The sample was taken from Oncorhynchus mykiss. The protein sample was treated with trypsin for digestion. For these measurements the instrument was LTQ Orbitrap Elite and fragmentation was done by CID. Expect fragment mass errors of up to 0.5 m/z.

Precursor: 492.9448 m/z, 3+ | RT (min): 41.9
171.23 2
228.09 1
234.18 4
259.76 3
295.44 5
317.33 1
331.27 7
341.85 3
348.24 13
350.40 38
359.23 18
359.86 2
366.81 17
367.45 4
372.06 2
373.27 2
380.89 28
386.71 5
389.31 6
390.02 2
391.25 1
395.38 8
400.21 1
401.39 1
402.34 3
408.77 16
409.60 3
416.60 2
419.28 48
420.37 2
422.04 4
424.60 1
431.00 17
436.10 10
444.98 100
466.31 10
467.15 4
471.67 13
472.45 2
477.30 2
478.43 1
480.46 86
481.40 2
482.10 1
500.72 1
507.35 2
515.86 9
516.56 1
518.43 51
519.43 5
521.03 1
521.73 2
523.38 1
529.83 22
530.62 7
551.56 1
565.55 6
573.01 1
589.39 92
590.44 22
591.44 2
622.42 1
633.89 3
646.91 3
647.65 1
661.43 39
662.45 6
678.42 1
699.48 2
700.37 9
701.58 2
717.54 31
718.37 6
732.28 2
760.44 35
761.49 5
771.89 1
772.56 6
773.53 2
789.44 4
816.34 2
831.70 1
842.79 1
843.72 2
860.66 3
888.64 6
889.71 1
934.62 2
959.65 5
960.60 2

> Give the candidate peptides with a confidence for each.
#1 PIHELAVQAVANSK (prob. 0.99)

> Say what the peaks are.
- 234.18: y2
- 419.28: y4
- 518.43: y5
- 259.76: y5 2+
- 589.39: y6
- 717.54: y7
- 359.23: y7 2+
- 408.77: y8 2+
- 633.89: y12 2+
- 661.43: b6
- 760.44: b7
- 380.89: b7 2+
- 888.64: b8
- 444.98: b8 2+
- 959.65: b9
- 480.46: b9 2+
- 529.83: b10 2+
- 700.37: y7-NH3
- 350.40: y7-H2O 2+
- 348.24: y3 or b3
- 471.67: b9-H2O 2+ or b9-NH3 2+
- 420.37: y4 iso1
- 519.43: y5 iso1
- 662.45: b6 iso1
- 718.37: y7 iso1
- 761.49: b7 iso1
- 889.71: b8 iso1
- 960.60: b9 iso1

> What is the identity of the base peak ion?
What appears at m/z 444.98 is b8 2+, namely the first 8 residues (PIHELAVQ), charge 2+.